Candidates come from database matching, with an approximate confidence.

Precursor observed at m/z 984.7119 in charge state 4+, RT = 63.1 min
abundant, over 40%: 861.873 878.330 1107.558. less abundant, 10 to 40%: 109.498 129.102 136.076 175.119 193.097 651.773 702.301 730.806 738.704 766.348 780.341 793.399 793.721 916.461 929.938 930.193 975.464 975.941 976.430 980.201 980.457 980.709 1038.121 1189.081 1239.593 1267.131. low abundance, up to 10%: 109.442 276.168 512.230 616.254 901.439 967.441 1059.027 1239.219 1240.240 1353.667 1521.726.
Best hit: GYDGDTNKQHDATGVYPGIDIGRDHGTTGVYGLNTDR
Chance of being right: 0.90
Error: +2.0 ppm
Backbone bonds with an ion: 9 of 36
Marked peaks: 175.12 is y(1)+ +R; 916.46 is y(17)++; 1059.03 is y(20)++ +GID; 1107.56 is y(21)++ +P; 738.70 is y(21)+++; 1189.08 is y(22)++ +Y; 1267.13 is y(24)++ +GV; 616.25 is b(11)++; 651.77 is b(12)++ +A; 702.30 is b(13)++ +T; 730.81 is b(14)++ +G; 780.34 is b(15)++ +V; 861.87 is b(16)++ +Y; 193.10 is a(2)+; 980.20 is prec-H2O++++; 980.46 is prec-NH3++++; 136.08 is imm. Y; 980.71 is prec-NH3++++ isotope

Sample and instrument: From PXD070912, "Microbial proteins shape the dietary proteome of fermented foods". Sample conditions: material: tempeh; extract: SDS lysate, S-Trap tryptic peptides. The digesting enzyme was trypsin. Spectra were recorded on Orbitrap Exploris 480 using HCD fragmentation.